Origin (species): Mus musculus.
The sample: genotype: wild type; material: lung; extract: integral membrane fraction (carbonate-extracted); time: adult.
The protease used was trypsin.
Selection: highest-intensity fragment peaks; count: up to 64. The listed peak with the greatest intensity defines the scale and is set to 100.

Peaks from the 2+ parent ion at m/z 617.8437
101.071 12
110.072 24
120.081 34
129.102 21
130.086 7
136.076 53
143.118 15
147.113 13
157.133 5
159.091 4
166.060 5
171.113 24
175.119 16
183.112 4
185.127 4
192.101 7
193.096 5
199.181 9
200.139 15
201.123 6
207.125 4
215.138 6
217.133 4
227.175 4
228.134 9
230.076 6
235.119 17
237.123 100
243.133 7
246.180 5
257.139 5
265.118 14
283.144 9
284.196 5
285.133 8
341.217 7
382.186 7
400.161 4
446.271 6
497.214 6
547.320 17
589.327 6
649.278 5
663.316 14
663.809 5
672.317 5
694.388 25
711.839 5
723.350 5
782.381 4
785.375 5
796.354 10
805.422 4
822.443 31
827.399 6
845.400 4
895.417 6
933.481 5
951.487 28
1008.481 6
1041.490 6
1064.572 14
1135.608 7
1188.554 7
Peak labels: 120.081 (F immonium); 822.443 (y7); 951.487 (y8); 694.388 (y6); 171.113 (b2); 547.320 (y5); 175.119 (y1); 143.118 (a2); 1064.572 (y9); 101.071 (Q immonium); 1135.608 (y10); 446.271 (y4); 284.196 (b3); 933.481 (y8-H2O); 805.422 (y7-NH3)
Proposed sequence: VALEQFTTAVR [99%]
Modified residues: none
Calculated monoisotopic mass: 1233.6717 Da
Matched intensity: 33%
Observed mass: 1233.673 Da